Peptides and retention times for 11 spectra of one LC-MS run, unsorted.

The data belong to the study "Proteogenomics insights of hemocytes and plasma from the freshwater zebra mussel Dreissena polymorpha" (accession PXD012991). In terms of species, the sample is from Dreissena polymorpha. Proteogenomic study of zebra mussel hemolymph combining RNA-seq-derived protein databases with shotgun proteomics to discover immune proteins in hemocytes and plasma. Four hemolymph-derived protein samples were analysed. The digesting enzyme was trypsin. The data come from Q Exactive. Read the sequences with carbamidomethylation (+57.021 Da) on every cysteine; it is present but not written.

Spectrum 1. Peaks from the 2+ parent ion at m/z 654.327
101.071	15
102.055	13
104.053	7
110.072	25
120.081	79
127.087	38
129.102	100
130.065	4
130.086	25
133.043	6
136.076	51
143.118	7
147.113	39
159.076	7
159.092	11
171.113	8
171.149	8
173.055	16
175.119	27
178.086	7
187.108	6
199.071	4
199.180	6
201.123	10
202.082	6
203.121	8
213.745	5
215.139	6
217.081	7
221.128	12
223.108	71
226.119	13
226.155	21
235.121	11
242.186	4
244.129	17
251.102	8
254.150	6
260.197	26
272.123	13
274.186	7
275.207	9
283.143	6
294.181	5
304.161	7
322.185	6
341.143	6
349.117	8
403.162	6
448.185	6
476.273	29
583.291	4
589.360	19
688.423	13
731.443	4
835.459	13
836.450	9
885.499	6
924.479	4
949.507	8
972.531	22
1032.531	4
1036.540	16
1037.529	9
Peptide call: DGVSNM(+15.99)VISEIK (prob. 99%)
Ion assignments: imm. E = 102.055, imm. M = 104.053, y1-H2O = 129.102, y1-NH3 = 130.086, y1 = 147.113, b2 = 173.055, y2-H2O = 242.186, a3 = 244.129, y2 = 260.197, b3 = 272.123, b4-H2O = 341.143, SNM(+15.99) internal = 349.117, VSNM(+15.99) internal = 448.185, y4 = 476.273, y5 = 589.360, y6 = 688.423, y7 = 835.459, y8-CH4SO = 885.499, y8 = 949.507, y9-CH4SO = 972.531, y9 = 1036.540
Recorded at 55.4 min

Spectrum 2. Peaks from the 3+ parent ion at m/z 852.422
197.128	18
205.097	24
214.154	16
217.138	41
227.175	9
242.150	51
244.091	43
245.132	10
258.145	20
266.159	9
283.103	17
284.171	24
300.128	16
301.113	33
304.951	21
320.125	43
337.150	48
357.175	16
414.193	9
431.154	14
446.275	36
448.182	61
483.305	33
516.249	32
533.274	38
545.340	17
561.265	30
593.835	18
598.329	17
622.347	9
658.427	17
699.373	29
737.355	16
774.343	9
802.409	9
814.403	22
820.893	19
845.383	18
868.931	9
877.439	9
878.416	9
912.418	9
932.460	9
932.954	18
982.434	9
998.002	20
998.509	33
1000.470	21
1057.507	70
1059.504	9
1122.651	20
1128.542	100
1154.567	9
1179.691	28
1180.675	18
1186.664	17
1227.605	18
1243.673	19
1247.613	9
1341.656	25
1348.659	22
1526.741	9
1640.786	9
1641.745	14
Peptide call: FGDQILQINGQNVAGWDTDKAHK (prob. 90%)
Ion assignments: b2 = 205.097, QI-CO internal = 214.154, IL internal = 227.175, QI internal = 242.150, DQ internal = 244.091, y2-H2O = 266.159, y2 = 284.171, NGQ internal = 300.128, GDQ internal = 301.113, b3 = 320.125, DQI internal = 357.175, b4-NH3 = 431.154, b4 = 448.182, y4 = 483.305, a5 = 533.274, b5 = 561.265, y5 = 598.329, y6 = 699.373, b7 = 802.409, y7 = 814.403, y15++ = 820.893, y16-NH3++ = 868.931, y16++ = 877.439, y17-H2O++ = 932.460, y17-NH3++ = 932.954, y18++ = 998.002, y18++ 13C = 998.509, y8 = 1000.470, y9 = 1057.507, y10 = 1128.542, y11 = 1227.605, y12 = 1341.656, y14 = 1526.741, y15 = 1640.786
Recorded at 62.3 min

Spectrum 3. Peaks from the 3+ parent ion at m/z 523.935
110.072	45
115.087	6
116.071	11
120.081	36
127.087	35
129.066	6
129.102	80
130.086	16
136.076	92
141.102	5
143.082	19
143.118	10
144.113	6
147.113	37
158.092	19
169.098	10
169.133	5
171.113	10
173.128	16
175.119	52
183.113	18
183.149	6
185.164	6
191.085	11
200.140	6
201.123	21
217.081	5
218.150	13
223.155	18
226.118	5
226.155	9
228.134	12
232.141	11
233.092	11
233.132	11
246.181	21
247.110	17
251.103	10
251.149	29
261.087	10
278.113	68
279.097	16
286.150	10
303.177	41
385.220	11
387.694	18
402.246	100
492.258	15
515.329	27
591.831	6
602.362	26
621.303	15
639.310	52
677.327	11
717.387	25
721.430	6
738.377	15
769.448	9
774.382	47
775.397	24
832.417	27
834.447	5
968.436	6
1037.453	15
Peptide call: HLGTTEVDDSIVAGR (prob. 99%)
Ion assignments: imm. H = 110.072, AG internal = 129.066, LG-CO internal = 143.118, y1-NH3 = 158.092, LG internal = 171.113, SI-CO internal = 173.128, y1 = 175.119, SI-H2O internal = 183.113, SI internal = 201.123, a2 = 223.155, VAG internal = 228.134, y2 = 232.141, b2 = 251.149, y3-NH3 = 286.150, y3 = 303.177, y4-NH3 = 385.220, y4 = 402.246, b5-H2O = 492.258, y5 = 515.329, y6 = 602.362, b6-H2O = 621.303, b6 = 639.310, y7 = 717.387, b7 = 738.377, y8 = 832.417, b9 = 968.436, b10-H2O = 1037.453
Recorded at 41.5 min

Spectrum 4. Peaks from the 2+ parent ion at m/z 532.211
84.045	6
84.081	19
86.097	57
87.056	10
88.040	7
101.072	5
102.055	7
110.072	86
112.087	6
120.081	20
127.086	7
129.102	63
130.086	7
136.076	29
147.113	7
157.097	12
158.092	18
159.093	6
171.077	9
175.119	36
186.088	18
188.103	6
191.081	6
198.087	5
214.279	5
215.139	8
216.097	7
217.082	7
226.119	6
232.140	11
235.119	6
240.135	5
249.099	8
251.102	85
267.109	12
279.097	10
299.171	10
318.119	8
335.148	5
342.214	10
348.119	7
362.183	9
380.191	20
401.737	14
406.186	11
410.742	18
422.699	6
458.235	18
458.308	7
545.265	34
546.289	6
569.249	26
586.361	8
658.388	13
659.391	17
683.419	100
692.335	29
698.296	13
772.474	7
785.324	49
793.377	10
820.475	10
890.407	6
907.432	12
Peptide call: DYSEYACR (prob. 99%)
Ion assignments: imm. E-H2O = 84.045, a1 = 88.040, imm. E = 102.055, imm. R-NH3 = 112.087, imm. Y = 136.076, y1-NH3 = 158.092, y1 = 175.119, a2 = 251.102, b2 = 279.097, y2-NH3 = 318.119, y2 = 335.148, b3-H2O = 348.119, y3 = 406.186, y4 = 569.249, y5 = 698.296, y6 = 785.324
Likely also present: GVNTFSPEGR (2+), giving b2 = 157.097, y2 = 232.140, y4 = 458.235, y5 = 545.265, y6 = 692.335, y7 = 793.377
Recorded at 33.0 min

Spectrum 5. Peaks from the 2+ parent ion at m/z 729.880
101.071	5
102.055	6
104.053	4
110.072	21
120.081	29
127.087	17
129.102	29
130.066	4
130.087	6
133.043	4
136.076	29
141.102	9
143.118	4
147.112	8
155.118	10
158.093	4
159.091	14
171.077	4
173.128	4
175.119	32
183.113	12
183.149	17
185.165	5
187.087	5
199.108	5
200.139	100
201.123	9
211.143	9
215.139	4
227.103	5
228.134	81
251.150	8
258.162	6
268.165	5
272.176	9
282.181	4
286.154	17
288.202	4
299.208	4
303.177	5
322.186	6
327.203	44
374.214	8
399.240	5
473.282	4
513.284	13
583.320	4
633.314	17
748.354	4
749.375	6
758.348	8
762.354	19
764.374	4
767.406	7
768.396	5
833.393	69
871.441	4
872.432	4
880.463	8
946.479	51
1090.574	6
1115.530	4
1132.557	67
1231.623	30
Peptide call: NIVWIAECVAQR (prob. 99%)
Ion assignments: imm. Q = 101.071, imm. E = 102.055, imm. C(cam) = 133.043, y1-NH3 = 158.093, imm. W = 159.091, y1 = 175.119, a2 = 200.139, b2 = 228.134, y2-NH3 = 286.154, a3 = 299.208, y2 = 303.177, b3 = 327.203, y3 = 374.214, IVW internal = 399.240, y4 = 473.282, b4 = 513.284, y5 = 633.314, y6 = 762.354, y7 = 833.393, y8 = 946.479, y9-NH3 = 1115.530, y9 = 1132.557, y10 = 1231.623
Recorded at 73.7 min

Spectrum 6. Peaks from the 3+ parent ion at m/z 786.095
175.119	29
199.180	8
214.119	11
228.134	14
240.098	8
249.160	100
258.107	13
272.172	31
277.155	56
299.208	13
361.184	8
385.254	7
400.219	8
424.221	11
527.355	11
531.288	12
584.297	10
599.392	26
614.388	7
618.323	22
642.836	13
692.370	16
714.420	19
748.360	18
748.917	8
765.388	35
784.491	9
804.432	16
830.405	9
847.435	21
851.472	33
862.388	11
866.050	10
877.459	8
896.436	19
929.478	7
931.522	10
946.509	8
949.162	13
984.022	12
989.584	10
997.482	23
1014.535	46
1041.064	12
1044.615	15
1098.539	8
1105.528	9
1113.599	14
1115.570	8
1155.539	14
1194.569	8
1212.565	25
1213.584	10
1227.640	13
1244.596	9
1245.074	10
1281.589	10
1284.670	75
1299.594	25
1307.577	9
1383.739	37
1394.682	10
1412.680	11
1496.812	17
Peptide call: YLLGGVEQLVGNVYHDTLIPR (prob. 99%)
Ion assignments: y1 = 175.119, NV internal = 214.119, LGG internal = 228.134, EQ-H2O internal = 240.098, a2 = 249.160, EQ internal = 258.107, y2 = 272.172, b2 = 277.155, y3 = 385.254, y5 = 599.392, y11++ = 642.836, y12++ = 692.370, y6 = 714.420, y13++ = 748.917, y14-NH3++ = 804.432, y7 = 851.472, y15++ = 877.459, y17-H2O++ = 946.509, y18++ = 984.022, y8 = 1014.535, y9 = 1113.599, y10 = 1227.640, y11 = 1284.670, y12 = 1383.739, y13 = 1496.812
Recorded at 83.8 min

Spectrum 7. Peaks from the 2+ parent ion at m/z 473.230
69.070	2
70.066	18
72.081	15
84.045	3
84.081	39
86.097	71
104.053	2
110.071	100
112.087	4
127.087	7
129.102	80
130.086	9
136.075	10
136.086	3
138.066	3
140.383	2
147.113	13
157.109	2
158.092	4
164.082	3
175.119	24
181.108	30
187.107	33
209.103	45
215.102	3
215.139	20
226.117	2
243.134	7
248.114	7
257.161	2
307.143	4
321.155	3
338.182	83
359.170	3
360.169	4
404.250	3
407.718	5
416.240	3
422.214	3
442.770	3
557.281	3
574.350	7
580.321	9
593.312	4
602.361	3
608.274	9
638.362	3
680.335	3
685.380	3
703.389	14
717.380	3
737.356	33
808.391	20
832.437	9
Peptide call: HAGGVADYR (prob. 99%)
Ion assignments: imm. V = 72.081, imm. H = 110.071, imm. R-NH3 = 112.087, imm. Y = 136.075, y1-H2O = 157.109, y1-NH3 = 158.092, y1 = 175.119, a2 = 181.108, b2 = 209.103, b3-H2O = 248.114, y2-NH3 = 321.155, y2 = 338.182, b5 = 422.214, b7 = 608.274, y6 = 680.335, y7 = 737.356, y8 = 808.391
Recorded at 15.6 min

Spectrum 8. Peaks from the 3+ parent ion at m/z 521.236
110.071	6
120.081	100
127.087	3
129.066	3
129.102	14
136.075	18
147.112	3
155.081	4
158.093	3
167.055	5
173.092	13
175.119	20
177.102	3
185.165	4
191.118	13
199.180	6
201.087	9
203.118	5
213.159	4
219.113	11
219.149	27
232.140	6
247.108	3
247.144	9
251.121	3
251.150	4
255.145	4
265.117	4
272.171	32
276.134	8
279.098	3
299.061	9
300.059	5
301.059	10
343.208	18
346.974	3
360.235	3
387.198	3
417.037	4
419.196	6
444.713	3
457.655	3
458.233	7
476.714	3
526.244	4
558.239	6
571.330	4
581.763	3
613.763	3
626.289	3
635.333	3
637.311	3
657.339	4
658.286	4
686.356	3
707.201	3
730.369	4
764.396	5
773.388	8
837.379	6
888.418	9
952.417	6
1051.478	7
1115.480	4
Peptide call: VFAEYDSDQM(+15.99)KGR (prob. 99%)
Ion assignments: imm. F = 120.081, imm. Y = 136.075, y1-NH3 = 158.093, AE-CO internal = 173.092, y1 = 175.119, FA-CO internal = 191.118, AE internal = 201.087, FA internal = 219.113, a2 = 219.149, y2 = 232.140, b2 = 247.144, YD internal = 279.098, y3-NH3 = 343.208, y3 = 360.235, y7-CH4SO++ = 387.198, y7++ = 419.196, y8-CH4SO++ = 444.713, y8++ = 476.714, y9-CH4SO++ = 526.244, y9++ = 558.239, y5-CH4SO = 571.330, y10-H2O++ = 613.763, y5 = 635.333, y11++ = 658.286, y6-CH4SO = 686.356, y7-CH4SO = 773.388, y7 = 837.379, y8-CH4SO = 888.418, y8 = 952.417, y9-CH4SO = 1051.478, y9 = 1115.480
Recorded at 27.5 min

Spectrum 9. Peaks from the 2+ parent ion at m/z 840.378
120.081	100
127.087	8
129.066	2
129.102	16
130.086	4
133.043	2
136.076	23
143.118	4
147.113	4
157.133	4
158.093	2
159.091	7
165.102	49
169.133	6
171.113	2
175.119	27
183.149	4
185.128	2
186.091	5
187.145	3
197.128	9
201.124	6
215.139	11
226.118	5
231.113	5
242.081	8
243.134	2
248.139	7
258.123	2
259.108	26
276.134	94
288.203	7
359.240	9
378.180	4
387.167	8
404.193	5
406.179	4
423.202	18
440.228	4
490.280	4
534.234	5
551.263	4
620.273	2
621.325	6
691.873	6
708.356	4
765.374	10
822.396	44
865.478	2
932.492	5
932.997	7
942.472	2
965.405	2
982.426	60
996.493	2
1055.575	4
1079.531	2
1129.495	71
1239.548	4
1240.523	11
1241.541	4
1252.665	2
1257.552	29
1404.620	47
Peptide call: FQFQFCGGSMMAIR (prob. 99%)
Ion assignments: imm. F = 120.081, imm. C(cam) = 133.043, AI-CO internal = 157.133, y1-NH3 = 158.093, y1 = 175.119, AI internal = 185.128, a2 = 248.139, b2-H2O = 258.123, b2-NH3 = 259.108, b2 = 276.134, y2 = 288.203, y3 = 359.240, QFQ internal = 404.193, b3-NH3 = 406.179, b3 = 423.202, y4 = 490.280, b4-NH3 = 534.234, b4 = 551.263, y11-H2O++ = 620.273, y5 = 621.325, y6 = 708.356, y7 = 765.374, y8 = 822.396, y9-NH3 = 965.405, y9 = 982.426, y10 = 1129.495, y11-H2O = 1239.548, y11-NH3 = 1240.523, y11 = 1257.552, y12 = 1404.620
Recorded at 77.5 min

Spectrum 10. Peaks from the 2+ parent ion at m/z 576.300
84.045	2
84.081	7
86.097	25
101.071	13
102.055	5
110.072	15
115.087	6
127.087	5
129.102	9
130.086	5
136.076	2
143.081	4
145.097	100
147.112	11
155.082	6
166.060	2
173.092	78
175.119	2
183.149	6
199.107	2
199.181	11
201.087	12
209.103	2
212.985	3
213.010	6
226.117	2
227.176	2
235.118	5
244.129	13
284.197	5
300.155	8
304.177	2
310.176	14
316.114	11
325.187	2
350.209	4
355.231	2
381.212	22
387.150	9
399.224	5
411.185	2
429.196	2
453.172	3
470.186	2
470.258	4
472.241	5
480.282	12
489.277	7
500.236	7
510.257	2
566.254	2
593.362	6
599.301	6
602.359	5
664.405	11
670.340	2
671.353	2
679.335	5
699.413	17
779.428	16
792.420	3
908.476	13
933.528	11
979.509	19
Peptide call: TAAEDALVAYK (prob. 99%)
Ion assignments: imm. E-H2O = 84.045, imm. K-NH3 = 84.081, imm. L/I = 86.097, imm. E = 102.055, AA-CO internal = 115.087, y1-H2O = 129.102, y1-NH3 = 130.086, imm. Y = 136.076, AA internal = 143.081, a2 = 145.097, y1 = 147.112, b2-H2O = 155.082, b2 = 173.092, AE internal = 201.087, b3-H2O = 226.117, b3 = 244.129, ALV internal = 284.197, DAL internal = 300.155, y2 = 310.176, AED internal = 316.114, ALVA internal = 355.231, y3 = 381.212, AAED internal = 387.150, DALV internal = 399.224, EDAL internal = 429.196, b5-H2O = 470.186, y4 = 480.282, y5 = 593.362, y6 = 664.405, y7 = 779.428, y8 = 908.476, y9 = 979.509
Likely also present: LLEDHALPHPINVTR (3+), giving y1 = 175.119, b2 = 227.176, y4 = 489.277, y5 = 602.359, y6 = 699.413, b7 = 792.420, y8 = 933.528
Recorded at 46.1 min

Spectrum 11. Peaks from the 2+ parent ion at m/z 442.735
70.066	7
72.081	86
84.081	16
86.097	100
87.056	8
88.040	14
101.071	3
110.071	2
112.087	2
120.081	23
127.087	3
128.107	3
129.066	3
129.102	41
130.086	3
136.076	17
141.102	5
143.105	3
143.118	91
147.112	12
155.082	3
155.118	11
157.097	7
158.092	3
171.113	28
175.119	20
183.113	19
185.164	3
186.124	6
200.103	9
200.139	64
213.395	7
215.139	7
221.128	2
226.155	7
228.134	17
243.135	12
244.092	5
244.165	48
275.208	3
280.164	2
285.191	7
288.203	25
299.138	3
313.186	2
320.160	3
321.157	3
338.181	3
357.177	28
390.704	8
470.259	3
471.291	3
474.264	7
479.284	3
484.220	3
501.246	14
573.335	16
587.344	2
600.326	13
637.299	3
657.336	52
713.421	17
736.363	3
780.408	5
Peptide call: NLGVYYR (prob. 98%)
Ion assignments: imm. V = 72.081, imm. L/I = 86.097, a1 = 87.056, imm. R-NH3 = 112.087, GV-CO internal = 129.102, imm. Y = 136.076, LG-CO internal = 143.118, GV internal = 157.097, y1-NH3 = 158.092, LG internal = 171.113, y1 = 175.119, a2 = 200.139, b2 = 228.134, GVY internal = 320.160, y2-NH3 = 321.157, y2 = 338.181, y3-NH3 = 484.220, y3 = 501.246, y5 = 657.336
Likely also present: AGAIVADIR (2+), giving b2 = 129.066, b3 = 200.103, y2 = 288.203, b4 = 313.186, y4 = 474.264, y5 = 573.335
Recorded at 40.3 min